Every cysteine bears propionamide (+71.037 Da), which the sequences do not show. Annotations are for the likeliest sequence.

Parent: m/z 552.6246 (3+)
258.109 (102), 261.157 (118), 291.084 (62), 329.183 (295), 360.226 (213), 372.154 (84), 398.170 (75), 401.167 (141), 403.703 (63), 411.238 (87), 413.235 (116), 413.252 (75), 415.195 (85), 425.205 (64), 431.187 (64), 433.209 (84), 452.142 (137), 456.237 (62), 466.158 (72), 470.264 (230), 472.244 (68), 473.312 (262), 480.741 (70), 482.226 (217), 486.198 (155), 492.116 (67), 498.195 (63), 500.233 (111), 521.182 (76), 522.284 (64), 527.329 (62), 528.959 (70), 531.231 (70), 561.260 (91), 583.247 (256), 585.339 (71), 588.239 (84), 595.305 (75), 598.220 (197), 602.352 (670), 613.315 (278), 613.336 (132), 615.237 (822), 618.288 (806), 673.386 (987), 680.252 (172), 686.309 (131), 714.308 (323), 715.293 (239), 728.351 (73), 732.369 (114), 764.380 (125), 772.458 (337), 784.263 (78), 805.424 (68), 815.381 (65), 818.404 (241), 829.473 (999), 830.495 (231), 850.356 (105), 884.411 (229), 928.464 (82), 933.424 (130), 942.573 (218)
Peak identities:
261.157 → y(2) +NK
360.226 → y(3) +V
473.312 → y(4) +L
602.352 → y(5) +E
673.386 → y(6) +A
772.458 → y(7) +V
829.473 → y(8) +G
942.573 → y(9) +I
486.198 → b(4)
615.237 → b(5) +E
714.308 → b(6) +V
884.411 → b(8) +IG
598.220 → b(5)-NH3
686.309 → a(6)
258.109 → internal QE
372.154 → internal ENQ
470.264 → internal QEVI
Interpretation: NENQEVIGVAELVNK
Confidence in the match: confident, 99%
Theoretical neutral mass: 1654.8526 Da
Precursor mass error: -0.4 ppm
Share of listed intensity explained: 51%
Cleavages seen: 10 of 14
Protein: cGMP-dependent 3',5'-cyclic phosphodiesterase (PDE2A, O00408)
Protein positions: 509-523
Species: Homo sapiens
Precursor neutral mass: 1654.852 Da
Stretches of unproven order: N1-Q4, N14-K15

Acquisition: Sample source (organism): Homo sapiens. The sample: material: cerebral cortex; clinical group: Alzheimer disease; extract: sarkosyl-insoluble fraction. Proteins were proteolysed with trypsin. The instrument in this experiment was timsTOF Pro.